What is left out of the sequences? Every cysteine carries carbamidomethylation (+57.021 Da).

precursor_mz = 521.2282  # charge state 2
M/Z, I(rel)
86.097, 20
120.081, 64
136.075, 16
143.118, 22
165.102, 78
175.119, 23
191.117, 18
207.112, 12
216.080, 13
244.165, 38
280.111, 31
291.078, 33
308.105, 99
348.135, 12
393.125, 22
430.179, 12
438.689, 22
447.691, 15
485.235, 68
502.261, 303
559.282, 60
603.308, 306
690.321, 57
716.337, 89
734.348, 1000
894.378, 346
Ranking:
- FCMTPTER (very high)
Error: -0.1 ppm
Bond coverage: 5 of 7
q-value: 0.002
Precursor neutral mass: 1040.442 Da
Termini: one end was not made by the enzyme
Interpreted peaks: 175.119 y1 +R; 502.261 y4 +PTE; 603.308 y5 +T; 734.348 y6 +M; 894.378 y7 +C; 447.691 y7(2+); 308.105 b2 +FC; 485.235 y4-NH3; 716.337 y6-H2O; 438.689 y7-H2O(2+); 280.111 a2; 393.125 CMT internal; 120.081 imm(F)

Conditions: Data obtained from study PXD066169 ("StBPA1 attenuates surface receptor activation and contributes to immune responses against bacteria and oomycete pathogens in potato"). Source organism: Solanum tuberosum. Enzymatic digestion was performed using trypsin. Instrument = Q Exactive.